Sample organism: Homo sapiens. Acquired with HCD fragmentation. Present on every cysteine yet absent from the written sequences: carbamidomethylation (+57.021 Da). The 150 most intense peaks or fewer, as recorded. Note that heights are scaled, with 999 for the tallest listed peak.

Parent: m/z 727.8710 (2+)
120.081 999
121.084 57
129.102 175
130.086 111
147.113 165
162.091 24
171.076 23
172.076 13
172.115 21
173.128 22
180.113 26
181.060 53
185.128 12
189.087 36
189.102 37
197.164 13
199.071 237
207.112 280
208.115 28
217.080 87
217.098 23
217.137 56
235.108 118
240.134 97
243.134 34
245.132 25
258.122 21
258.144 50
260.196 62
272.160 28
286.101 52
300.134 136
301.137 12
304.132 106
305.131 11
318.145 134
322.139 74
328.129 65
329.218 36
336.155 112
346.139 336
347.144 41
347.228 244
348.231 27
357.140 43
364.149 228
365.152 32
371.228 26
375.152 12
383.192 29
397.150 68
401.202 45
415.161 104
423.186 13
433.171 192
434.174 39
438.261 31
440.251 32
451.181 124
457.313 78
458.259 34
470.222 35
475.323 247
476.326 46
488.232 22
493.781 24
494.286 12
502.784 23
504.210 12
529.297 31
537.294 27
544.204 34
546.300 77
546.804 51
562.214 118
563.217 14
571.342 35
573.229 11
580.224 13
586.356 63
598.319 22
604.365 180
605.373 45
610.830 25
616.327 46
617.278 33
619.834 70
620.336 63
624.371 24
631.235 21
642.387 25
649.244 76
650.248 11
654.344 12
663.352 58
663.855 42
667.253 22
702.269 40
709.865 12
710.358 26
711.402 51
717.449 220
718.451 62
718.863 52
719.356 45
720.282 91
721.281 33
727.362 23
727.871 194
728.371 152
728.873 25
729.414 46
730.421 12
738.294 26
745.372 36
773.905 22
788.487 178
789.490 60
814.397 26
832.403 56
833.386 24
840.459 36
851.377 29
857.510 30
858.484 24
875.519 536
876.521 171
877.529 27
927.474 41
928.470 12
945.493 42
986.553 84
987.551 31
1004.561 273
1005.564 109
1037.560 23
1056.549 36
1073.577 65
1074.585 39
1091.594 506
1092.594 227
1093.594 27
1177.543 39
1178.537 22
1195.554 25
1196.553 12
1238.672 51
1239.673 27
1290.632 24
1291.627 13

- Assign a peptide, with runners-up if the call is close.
  (ac)-SSFSESALEKKLS
Match probability: 99%
Lower-ranked matches: none

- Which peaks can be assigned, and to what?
  immonium F at 120.081; immonium F 13C at 121.084; int(AL) at 185.128; a2+ at 189.087; b2-H2O+ at 199.071; int(SF-CO) at 207.112; int(SF-CO) 13C at 208.115; b2+ at 217.080; int(SF-H2O) at 217.098; int(SF) at 235.108; int(EK-H2O) at 240.134; int(LE) at 243.134; int(EK) at 258.144; int(SAL) at 272.160; int(SFS) at 322.139; y3-H2O+ at 329.218; a3+ at 336.155; b3-H2O+ at 346.139; b3-H2O+ 13C at 347.144; y3+ at 347.228; y3+ 13C at 348.231; b3+ at 364.149; b3+ 13C at 365.152; int(LEK) at 371.228; int(SESA) at 375.152; int(ESAL) at 401.202; a4+ at 423.186; b4-H2O+ at 433.171; b4-H2O+ 13C at 434.174; y8++ at 438.261; b4+ at 451.181; y4-H2O+ at 457.313; y4+ at 475.323; y4+ 13C at 476.326; y9-H2O++ at 493.781; y9-H2O++ 13C at 494.286; y9++ at 502.784; y10-H2O++ at 537.294; y10++ at 546.300; y10++ 13C at 546.804; b5-H2O+ at 562.214; b5-H2O+ 13C at 563.217; b5+ at 580.224; y5-H2O+ at 586.356; y5+ at 604.365; y5+ 13C at 605.373; y11-H2O++ at 610.830; y11++ at 619.834; y11++ 13C at 620.336; b6-H2O+ at 649.244; b6-H2O+ 13C at 650.248; y12-H2O++ at 654.344; y12++ at 663.352; y12++ 13C at 663.855; b6+ at 667.253; y6+ at 717.449; y6+ 13C at 718.451; p-H2O++ at 718.863; p-NH3++ at 719.356; b7-H2O+ at 720.282; b7-H2O+ 13C at 721.281; p++ at 727.871; p++ 13C at 728.371; p++ 13C2 at 728.873; b7+ at 738.294; y7+ at 788.487; y7+ 13C at 789.490; b8+ at 851.377; y8-H2O+ at 857.510; y8-NH3+ at 858.484; y8+ at 875.519; y8+ 13C at 876.521; y8+ 13C2 at 877.529; y9-H2O+ at 986.553; y9-H2O+ 13C at 987.551; y9+ at 1004.561; y9+ 13C at 1005.564; y10-H2O+ at 1073.577; y10-H2O+ 13C at 1074.585; y10+ at 1091.594; y10+ 13C at 1092.594; y10+ 13C2 at 1093.594

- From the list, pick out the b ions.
  b2, b3, b4, b5, b6, b7 and b8.